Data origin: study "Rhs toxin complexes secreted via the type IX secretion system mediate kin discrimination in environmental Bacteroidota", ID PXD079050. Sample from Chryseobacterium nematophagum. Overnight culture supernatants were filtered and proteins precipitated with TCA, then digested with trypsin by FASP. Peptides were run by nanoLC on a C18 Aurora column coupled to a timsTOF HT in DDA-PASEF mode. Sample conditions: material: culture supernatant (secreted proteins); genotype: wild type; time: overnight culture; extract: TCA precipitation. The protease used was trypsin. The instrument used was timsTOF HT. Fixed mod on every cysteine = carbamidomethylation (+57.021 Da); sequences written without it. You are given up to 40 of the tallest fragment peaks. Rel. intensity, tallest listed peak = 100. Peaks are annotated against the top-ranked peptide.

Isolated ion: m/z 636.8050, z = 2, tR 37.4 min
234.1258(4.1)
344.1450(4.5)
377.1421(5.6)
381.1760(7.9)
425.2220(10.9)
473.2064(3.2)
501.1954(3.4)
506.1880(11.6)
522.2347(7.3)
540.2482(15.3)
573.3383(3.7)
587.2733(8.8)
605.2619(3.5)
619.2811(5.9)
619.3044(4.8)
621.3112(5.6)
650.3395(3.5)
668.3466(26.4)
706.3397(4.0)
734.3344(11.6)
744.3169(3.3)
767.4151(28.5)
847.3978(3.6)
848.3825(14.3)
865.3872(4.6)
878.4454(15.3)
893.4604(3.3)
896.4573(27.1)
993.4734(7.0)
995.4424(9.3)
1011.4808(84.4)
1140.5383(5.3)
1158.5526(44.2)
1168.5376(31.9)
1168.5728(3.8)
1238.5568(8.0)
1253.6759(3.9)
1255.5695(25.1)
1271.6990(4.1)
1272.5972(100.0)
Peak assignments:
- 425.22: y3+
- 540.25: y4+
- 668.35: y5+
- 767.42: y6+
- 896.46: y7+
- 1011.48: y8+
- 1158.55: y9+
- 377.14: b3+
- 506.19: b4+
- 605.26: b5+
- 848.38: b7+
- 995.44: b8+
- 522.23: y4-H2O+
- 650.34: y5-H2O+
- 878.45: y7-H2O+
- 993.47: y8-H2O+
- 1140.54: y9-H2O+
- 234.13: a2+
- 1272.60: prec+
- 344.15: internal DQ(deam)V
Top candidate: NFDQ(deam)VKDFMK, probability 99%
Backbone bonds with an ion: 8 of 9